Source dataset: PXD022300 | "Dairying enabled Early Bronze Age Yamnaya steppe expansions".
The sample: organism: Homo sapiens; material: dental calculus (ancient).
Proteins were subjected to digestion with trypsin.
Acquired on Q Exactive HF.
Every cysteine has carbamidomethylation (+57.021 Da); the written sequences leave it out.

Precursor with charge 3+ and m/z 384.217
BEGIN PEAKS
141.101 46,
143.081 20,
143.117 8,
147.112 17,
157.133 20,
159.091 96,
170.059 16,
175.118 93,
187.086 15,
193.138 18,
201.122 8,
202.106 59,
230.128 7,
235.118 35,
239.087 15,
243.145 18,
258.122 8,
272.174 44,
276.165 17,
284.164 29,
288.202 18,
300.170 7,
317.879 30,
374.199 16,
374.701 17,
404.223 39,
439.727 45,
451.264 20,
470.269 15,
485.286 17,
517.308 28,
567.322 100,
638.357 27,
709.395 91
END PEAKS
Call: AALWAAPHVSK
Confidence: 0.99
Mods: none | Chemical formula: C54H83N15O13 | Calculated mass: 1149.6295 Da | Intensity explained: 51% | Precursor neutral mass: 1149.629 Da | Residues whose order the peaks leave open: L3-W4, H8-S10
Ions assigned: 143.08 -> b2+, 147.11 -> y1+, 159.09 -> imm. W, 230.13 -> internal-WA-CO, 235.12 -> internal-PH, 258.12 -> internal-WA, 272.17 -> internal-LW-CO, 284.16 -> y5++, 300.17 -> internal-LW, 439.73 -> y8-NH3++, 470.27 -> y4+, 567.32 -> y5+, 638.36 -> y6+, 709.40 -> y7+